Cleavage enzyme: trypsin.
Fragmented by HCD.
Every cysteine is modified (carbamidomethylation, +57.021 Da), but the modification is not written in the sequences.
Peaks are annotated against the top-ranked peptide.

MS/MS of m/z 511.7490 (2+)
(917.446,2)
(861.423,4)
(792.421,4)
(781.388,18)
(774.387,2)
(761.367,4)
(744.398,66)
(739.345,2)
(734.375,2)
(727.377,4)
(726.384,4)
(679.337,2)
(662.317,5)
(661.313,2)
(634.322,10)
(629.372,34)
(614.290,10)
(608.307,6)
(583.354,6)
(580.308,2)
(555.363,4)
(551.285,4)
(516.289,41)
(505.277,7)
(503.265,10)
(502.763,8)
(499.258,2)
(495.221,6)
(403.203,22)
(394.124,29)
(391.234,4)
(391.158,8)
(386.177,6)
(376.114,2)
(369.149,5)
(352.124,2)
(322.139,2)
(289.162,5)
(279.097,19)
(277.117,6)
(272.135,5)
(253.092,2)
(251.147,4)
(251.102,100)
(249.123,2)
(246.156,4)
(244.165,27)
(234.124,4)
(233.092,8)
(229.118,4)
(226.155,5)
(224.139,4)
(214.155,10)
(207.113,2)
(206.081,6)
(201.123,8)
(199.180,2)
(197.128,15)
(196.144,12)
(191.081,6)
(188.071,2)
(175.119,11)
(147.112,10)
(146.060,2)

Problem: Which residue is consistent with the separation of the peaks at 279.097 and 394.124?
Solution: For a gap of 115.027, the match is aspartate (D), with residue mass 115.027.

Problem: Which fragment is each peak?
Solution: y1+ +R 175.12, y2+ +N 289.16, y3+ +N 403.20, y4+ +L 516.29, y5+ +L 629.37, y6+ +D 744.40, b2+ +DY 279.10, b3+ +D 394.12, y2-NH3+ 272.14, y3-NH3+ 386.18, y4-NH3+ 499.26, y6-H2O+ 726.38, y6-NH3+ 727.38, b3-H2O+ 376.11, a2+ 251.10, int. DL-CO 201.12, int. DL 229.12

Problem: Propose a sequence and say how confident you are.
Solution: DYDLLNNR (confidence 0.99)
Likely co-fragmented peptide: LHDELMLQEQFK (3+, m/z 510.93): y1+ 147.11, b4+ 495.22, y4+ 551.29, b5+ 608.31, y5+ 679.34, b6+ 739.35, y6+ 792.42